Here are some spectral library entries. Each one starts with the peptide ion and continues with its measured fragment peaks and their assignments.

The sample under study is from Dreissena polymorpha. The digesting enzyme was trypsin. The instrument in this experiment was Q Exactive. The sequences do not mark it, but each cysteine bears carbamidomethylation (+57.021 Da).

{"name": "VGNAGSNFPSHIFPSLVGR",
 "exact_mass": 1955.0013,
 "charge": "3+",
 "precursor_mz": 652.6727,
 "masses": [136.076,141.066,143.118,147.113,157.097,158.092,159.092,159.113,169.097,169.133,171.113,172.071,173.128,175.119,183.113,183.150,185.092,185.128,186.087,187.108,187.144,197.128,199.180,201.123,202.082,207.112,211.144,212.910,213.087,215.139,223.156,226.082,226.119,229.118,232.140,234.145,243.109,244.132,244.165,249.160,251.150,259.104,261.156,267.109,271.139,283.103,297.155,310.209,314.183,322.151,325.186,331.172,331.207,342.178,345.165,355.068,356.146,358.208,378.178,401.709,435.235,465.208,493.204,513.299,531.324,568.346,582.298,586.329,605.344,628.270,628.378,639.380,678.870,689.325,715.362,736.393,768.424,775.446,779.909,802.413,807.927,840.428,843.437,869.472,871.464,888.530,913.447,920.458,920.943,929.471,929.950,1025.583,1069.469,1095.640,1112.632,1209.672,1216.645,1217.619,1286.605,1291.763],
 "heights": [36,4,28,31,23,17,10,5,5,9,16,13,25,33,6,6,5,5,12,34,6,12,5,15,4,6,6,17,5,13,18,5,12,5,13,10,9,4,25,11,16,13,17,5,41,11,6,5,11,13,15,18,7,5,15,6,5,12,4,17,13,6,19,13,13,36,12,4,32,5,100,17,22,13,5,12,12,100,5,17,27,6,17,15,6,51,5,12,10,10,13,15,4,5,21,99,5,4,5,6],
 "assignment": ["","","","","b2","y1-NH3","","","","","","internal-GN","internal-SL-CO","y1","internal-SL-H2O","","internal-PS","","internal-NA","","","","","internal-SL","internal-SN","","","","","","internal-HI-CO","","","","y2","","internal-GNA","","","","internal-HI","internal-GSN","","","b3","","","","y3-NH3","internal-PSH","","","y3","b4","","","","","","","internal-PSHI","","","y9++","y5","","","","y11++","","y6","","y12++","","","","","y7","","","y15++","","y16++","","","y8","","y18-NH3++","","","","y9","","","y10","y11","","","",""]}
Match confidence: 0.99